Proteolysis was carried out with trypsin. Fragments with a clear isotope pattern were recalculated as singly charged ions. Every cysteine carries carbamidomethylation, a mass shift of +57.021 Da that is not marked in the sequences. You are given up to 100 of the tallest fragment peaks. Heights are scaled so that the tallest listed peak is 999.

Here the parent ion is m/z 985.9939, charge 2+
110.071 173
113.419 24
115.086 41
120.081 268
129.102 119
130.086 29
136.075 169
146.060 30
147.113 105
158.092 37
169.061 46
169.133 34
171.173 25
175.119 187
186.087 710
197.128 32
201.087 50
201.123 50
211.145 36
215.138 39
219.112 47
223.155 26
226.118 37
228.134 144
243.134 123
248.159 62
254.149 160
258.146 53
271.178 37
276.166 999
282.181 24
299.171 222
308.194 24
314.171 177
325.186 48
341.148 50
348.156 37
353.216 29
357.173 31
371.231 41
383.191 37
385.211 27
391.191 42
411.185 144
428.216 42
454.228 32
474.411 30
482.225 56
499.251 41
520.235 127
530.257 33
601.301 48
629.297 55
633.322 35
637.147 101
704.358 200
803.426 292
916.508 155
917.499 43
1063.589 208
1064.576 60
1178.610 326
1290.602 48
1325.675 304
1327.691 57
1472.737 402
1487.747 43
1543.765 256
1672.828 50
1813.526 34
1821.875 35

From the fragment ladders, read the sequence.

Neutral mass 1969.973 Da (precursor m/z 985.9939, 2+).

Reading the y ions from the C-terminus, with water plus a proton (19.018) as the start:
y1 175.119: +156.101 = R
y2 276.166: +101.047 = T
y3 391.191: +115.025 = D
y4 520.235: +129.044 = E
y5 633.322: +113.087 = L/I
y6 704.358: +71.036 = A
y7 803.426: +99.068 = V
y8 916.508: +113.082 = L/I
y9 1063.589: +147.081 = F
y10 1178.610: +115.021 = D
y11 1325.675: +147.065 = F
y12 1472.737: +147.062 = F
y13 1543.765: +71.028 = A
Intact peptide (MH+) less the final y ion: 427.22 = an unresolved gap

Reading the b ions from the N-terminus, with a proton (1.007) as the start:
b2 186.087: +185.080 = a gap that fits A + N, or G + Q (order open)
b3 299.171: +113.084 = L/I
b4 428.216: +129.045 = E
b5 499.251: +71.035 = A

So far the sequence reads (185.080 Da)LEAFFDFLVALEDTR, with masses in place of the unread parts. Mass does not tell L from I, so L stands for either.

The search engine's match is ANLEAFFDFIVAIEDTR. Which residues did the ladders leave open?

- AN: calculated 185.080, observed 185.080
Calculated mass 1969.979 Da; observed 1969.973 Da.

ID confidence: very high, 99%
Peak labels: 120.081 is imm(F) | 158.092 is a2 | 169.061 is b2-NH3 | 175.119 is y1 | 186.087 is b2 | 201.087 is EA internal | 215.138 is LE-CO internal | 219.112 is AF internal | 228.134 is NL internal | 243.134 is LE internal | 271.178 is a3 | 276.166 is y2 | 299.171 is b3 | 314.171 is LEA internal | 348.156 is EAF internal | 391.191 is y3 | 411.185 is b4-NH3 | 428.216 is b4 | 482.225 is b5-NH3 | 499.251 is b5 | 520.235 is y4 | 629.297 is b6-NH3 | 633.322 is y5 | 704.358 is y6 | 803.426 is y7 | 916.508 is y8 | 1063.589 is y9 | 1178.610 is y10 | 1325.675 is y11 | 1472.737 is y12 | 1543.765 is y13 | 1672.828 is y14